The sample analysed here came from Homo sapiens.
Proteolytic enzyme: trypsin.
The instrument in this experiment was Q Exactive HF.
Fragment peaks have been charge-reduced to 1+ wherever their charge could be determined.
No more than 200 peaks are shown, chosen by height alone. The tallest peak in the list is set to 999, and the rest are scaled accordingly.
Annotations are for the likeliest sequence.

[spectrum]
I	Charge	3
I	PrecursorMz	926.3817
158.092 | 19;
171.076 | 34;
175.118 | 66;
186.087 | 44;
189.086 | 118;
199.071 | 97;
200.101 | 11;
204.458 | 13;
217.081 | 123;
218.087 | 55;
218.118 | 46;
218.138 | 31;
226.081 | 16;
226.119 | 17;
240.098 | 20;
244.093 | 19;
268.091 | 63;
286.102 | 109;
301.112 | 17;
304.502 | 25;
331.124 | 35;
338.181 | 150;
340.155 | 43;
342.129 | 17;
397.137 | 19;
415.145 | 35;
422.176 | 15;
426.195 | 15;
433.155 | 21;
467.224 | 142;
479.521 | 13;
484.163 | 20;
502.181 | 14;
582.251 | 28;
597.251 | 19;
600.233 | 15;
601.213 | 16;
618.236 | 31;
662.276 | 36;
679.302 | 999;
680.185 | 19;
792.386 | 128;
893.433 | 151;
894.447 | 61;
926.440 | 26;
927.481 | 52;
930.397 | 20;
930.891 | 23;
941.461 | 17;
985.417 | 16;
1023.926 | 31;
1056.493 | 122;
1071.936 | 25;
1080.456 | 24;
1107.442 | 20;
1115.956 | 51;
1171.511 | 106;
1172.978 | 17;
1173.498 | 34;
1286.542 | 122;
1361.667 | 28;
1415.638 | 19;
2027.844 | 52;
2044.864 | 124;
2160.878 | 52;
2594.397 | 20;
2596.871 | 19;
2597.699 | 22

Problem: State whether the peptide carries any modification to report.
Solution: Nope.

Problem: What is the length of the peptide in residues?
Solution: It has 24 residues.

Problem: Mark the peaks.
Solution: 175.118 y1 +R | 338.181 y2 +Y | 467.224 y3 +E | 582.251 y4 +D | 679.302 y5 +P | 340.155 y5^2 | 792.386 y6 +I | 893.433 y7 +T | 1056.493 y8 +Y | 1286.542 y10 +DD | 930.397 y15^2 | 2044.864 y17 +GQ | 1080.456 y18^2 +D | 217.081 b2 +DT | 433.155 b4 +SE | 618.236 b6 +NA | 158.092 y1-17 | 662.276 y5-17 | 985.417 y16-18^2 | 2027.844 y17-17 | 1071.936 y18-17^2 | 199.071 b2-18 | 286.102 b3-18 | 415.145 b4-18 | 601.213 b6-17 | 189.086 a2 | 186.087 internal NA | 226.081 internal EN-18 | 244.093 internal EN | 301.112 internal NAD | 331.124 internal SEN | 342.129 internal PDE | 930.891 y15^2+i

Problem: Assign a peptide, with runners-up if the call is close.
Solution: DTSENADGQSDENKDDYTIPDEYR 0.99

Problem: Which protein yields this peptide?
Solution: Matrin-3 (MATR3, P43243), residues 757 to 780.